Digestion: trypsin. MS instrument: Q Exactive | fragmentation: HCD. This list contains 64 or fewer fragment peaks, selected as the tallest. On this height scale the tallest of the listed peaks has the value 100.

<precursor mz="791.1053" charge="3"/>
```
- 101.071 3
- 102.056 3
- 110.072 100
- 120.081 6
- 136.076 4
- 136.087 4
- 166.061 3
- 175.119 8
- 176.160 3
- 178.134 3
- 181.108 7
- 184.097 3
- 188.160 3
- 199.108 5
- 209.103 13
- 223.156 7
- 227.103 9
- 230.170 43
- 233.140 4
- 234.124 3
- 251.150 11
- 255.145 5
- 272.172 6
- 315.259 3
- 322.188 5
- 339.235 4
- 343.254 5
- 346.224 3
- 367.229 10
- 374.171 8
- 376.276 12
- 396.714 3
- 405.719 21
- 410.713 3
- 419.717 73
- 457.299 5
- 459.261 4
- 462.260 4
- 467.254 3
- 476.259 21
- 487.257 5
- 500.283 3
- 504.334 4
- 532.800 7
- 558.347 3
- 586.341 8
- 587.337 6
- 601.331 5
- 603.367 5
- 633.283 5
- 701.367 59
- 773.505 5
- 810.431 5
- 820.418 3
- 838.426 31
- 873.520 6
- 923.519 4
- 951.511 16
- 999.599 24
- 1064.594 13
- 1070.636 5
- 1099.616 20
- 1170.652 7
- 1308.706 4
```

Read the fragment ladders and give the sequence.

The precursor sits at m/z 791.1053 with charge 3+, so the neutral mass is 2370.294 Da.

y-ion ladder, read starting at the C-terminus, from H2O plus a proton (19.018):
y1 175.119: +156.101 = R
y2 272.172: +97.053 = P
y 500.283: +228.111 = a gap that could be D + L/I, or E + V, or M + P
y 873.520: +373.237 = an unassigned stretch
y 1099.616: +226.096 = a gap that could be E + P
y 1170.652: +71.036 = A
Subtract the last y ion from the whole peptide (MH+): 1200.65 = an unassigned stretch

b-ion ladder, read starting at the N-terminus, from a single proton (1.007):
b1 343.254: +342.247 = L/I with the terminal +229.16
b2 457.299: +114.045 = N
b3 586.341: +129.042 = E
b4 701.367: +115.026 = D
b5 838.426: +137.059 = H
b6 951.511: +113.085 = L/I
b7 1064.594: +113.083 = L/I

Joining the ladders at b 1064.594 and y 1170.652: 137.06 = H

From these steps alone: [+229.1629]-LNEDHLLHA[226.096 Da][373.237 Da][228.111 Da]PR. L is written for L/I.

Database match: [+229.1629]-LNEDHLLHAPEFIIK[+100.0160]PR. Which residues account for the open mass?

PE weighs 226.095, for the gap of 226.096.
FII weighs 373.237, for the gap of 373.237.
K[+100.0160] weighs 228.111, for the gap of 228.111.
Total: 2370.290 Da calculated, 2370.294 Da from the precursor.

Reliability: strong, 90%
Explained peaks: imm. H = 110.072, b5++ = 419.717, b4 = 701.367, tag ion = 230.170, b5 = 838.426, b6++ = 476.259, y8 = 1099.616, b6 = 951.511, b7 = 1064.594, HA internal = 209.103, HL internal = 251.150, PE internal = 227.103, PEF internal = 374.171, y1 = 175.119, b3 = 586.341, HL-CO internal = 223.156, HA-CO internal = 181.108, y9 = 1170.652, b7++ = 532.800, y2 = 272.172, y6 = 873.520, imm. F = 120.081, b2 = 457.299, LHA internal = 322.188, a5 = 810.431, b1 = 343.254, y2-NH3 = 255.145, b8++ = 601.331, PE-CO internal = 199.108, PEFI internal = 487.257, a6 = 923.519, a1 = 315.259, b5-H2O++ = 410.713, y3 = 500.283, b5-H2O = 820.418, imm. E = 102.056, b6-H2O++ = 467.254, a3 = 558.347